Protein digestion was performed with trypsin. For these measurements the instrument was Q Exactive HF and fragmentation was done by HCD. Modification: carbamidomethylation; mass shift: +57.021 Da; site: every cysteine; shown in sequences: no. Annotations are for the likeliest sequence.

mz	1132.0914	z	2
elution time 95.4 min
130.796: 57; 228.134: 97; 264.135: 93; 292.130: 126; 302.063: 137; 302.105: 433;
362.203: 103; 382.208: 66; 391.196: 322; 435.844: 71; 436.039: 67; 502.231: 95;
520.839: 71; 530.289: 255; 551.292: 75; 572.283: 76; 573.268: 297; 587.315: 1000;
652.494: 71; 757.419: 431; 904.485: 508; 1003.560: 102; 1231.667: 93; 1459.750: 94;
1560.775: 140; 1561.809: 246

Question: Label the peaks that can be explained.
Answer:
362.203 → y4
530.289 → y6
587.315 → y7
757.419 → y9
904.485 → y10
1003.560 → y11
1231.667 → y13
1459.750 → y15
1560.775 → y16
292.130 → b2
391.196 → b3
502.231 → b4-NH3
572.283 → b5-H2O
573.268 → b5-NH3
264.135 → a2
228.134 → internal VQ

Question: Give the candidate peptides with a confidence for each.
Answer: QYVQAITNNDLVFGIGPAGTGK, near certain, 99%

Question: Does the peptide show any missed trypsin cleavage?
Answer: Missed sites: 0.

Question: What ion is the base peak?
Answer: Peak at m/z 587.315, assigned y7: the last 7 residues (GPAGTGK), charge 1+.